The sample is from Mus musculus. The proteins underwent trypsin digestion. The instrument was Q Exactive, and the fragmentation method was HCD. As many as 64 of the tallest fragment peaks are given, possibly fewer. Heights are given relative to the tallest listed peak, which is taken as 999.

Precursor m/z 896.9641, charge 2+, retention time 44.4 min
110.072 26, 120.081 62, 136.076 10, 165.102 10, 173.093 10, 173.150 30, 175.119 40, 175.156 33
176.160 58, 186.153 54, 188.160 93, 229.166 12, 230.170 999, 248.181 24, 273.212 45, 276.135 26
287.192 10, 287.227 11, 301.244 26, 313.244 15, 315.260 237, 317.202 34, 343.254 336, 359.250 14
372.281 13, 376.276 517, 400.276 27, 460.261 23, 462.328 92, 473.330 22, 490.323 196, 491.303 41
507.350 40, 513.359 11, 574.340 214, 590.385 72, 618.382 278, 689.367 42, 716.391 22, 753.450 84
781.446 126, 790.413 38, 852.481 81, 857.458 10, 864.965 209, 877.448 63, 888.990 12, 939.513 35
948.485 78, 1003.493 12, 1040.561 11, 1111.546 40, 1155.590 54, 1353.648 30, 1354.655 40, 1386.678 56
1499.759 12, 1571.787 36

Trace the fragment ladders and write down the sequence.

Precursor record: m/z 896.9641 | charge 2+ | neutral mass 1791.914 Da.

b-ion ladder, read starting at the N-terminus, from a single proton (1.007):
b1 343.254: +342.247 = L/I with the terminal +229.16
b2 490.323: +147.069 = F
b3 618.382: +128.059 = Q
b4 781.446: +163.064 = Y
b5 852.481: +71.035 = A
b6 939.513: +87.032 = S
b7 1040.561: +101.048 = T
b8 1155.590: +115.029 = D
Interval from the last b ion to the full peptide (MH+ less H2O): 619.32 = a gap (residues unknown)

Combined: (tmt)-LFQYASTD(619.32 Da). These steps give only the mass of each gap. Leu and Ile weigh the same, so both are written L.

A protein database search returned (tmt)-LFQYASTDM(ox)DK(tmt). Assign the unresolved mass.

- M(ox)DK(tmt): calculated 619.320, observed 619.32
The peptide's calculated mass is 1791.912 Da.

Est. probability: 99%
Ion assignments:
* 120.08 = F immonium
* 136.08 = Y immonium
* 230.17 = cleaved tag
* 276.14 = internal FQ
* 315.26 = a1
* 343.25 = b1
* 359.25 = y1-17
* 376.28 = y1
* 462.33 = a2
* 490.32 = b2
* 491.30 = y2
* 574.34 = y3-64
* 590.39 = a3
* 618.38 = b3
* 689.37 = y4-64
* 753.45 = a4
* 781.45 = b4
* 790.41 = y5-64
* 852.48 = b5
* 864.97 = parent-64(2+)
* 877.45 = y6-64
* 939.51 = b6
* 948.49 = y7-64
* 1040.56 = b7
* 1111.55 = y8-64
* 1155.59 = b8
* 1353.65 = b10-64
* 1354.66 = b10-64 isotope
* 1386.68 = y10-64